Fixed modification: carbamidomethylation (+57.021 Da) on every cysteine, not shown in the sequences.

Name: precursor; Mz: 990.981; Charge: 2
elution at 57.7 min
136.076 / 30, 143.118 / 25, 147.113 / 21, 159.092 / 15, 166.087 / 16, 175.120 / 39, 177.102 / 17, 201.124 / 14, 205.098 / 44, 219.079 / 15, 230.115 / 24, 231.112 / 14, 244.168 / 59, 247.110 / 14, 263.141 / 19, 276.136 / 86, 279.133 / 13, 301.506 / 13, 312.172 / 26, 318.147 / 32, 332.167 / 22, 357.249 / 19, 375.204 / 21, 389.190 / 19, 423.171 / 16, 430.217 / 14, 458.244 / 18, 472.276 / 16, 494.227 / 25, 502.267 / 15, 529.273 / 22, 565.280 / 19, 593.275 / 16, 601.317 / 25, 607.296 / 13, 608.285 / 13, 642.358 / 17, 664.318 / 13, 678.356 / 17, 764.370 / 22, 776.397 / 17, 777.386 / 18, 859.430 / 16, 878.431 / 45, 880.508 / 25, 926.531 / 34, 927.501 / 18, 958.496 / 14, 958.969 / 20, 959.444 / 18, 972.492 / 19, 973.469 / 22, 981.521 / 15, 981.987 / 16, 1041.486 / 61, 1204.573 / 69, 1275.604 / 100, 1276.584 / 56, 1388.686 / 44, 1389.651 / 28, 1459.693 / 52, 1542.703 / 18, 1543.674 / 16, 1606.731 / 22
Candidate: GFAVM[Oxidation]ALAYYNYEDLPK
Probability: 99%
Mods: oxidation on M5 | Elemental formula: C93H133N19O27S | Matched intensity: 57% | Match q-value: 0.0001 | Residues whose order the peaks leave open: G1-F2
Peak identities:
| m/z | ion |
|---|---|
| 136.076 | immonium Y |
| 147.113 | y1 |
| 177.102 | a2 |
| 205.098 | b2 |
| 219.079 | internal-M[Oxidation]A |
| 244.168 | y2 |
| 247.110 | internal-VM[Oxidation] |
| 276.136 | b3 |
| 318.147 | internal-AVM[Oxidation] |
| 332.167 | internal-M[Oxidation]AL |
| 357.249 | y3 |
| 375.204 | b4 |
| 458.244 | b5-64 |
| 472.276 | y4 |
| 565.280 | a6 |
| 593.275 | b6 |
| 601.317 | y5 |
| 642.358 | b7-64 |
| 764.370 | y6 |
| 777.386 | b8 |
| 878.431 | y7 |
| 981.987 | precursor-18^2+ |
| 1041.486 | y8 |
| 1204.573 | y9 |
| 1275.604 | y10 |
| 1388.686 | y11 |
| 1459.693 | y12 |
| 1606.731 | y13 |

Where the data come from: This sample is of Homo sapiens origin. Experimental condition: material: kidney biopsy, formalin-fixed paraffin-embedded; clinical group: focal segmental glomerulosclerosis (children). Digestion protease: trypsin. The measurements used Q Exactive HF as the mass spectrometer and HCD for fragmentation.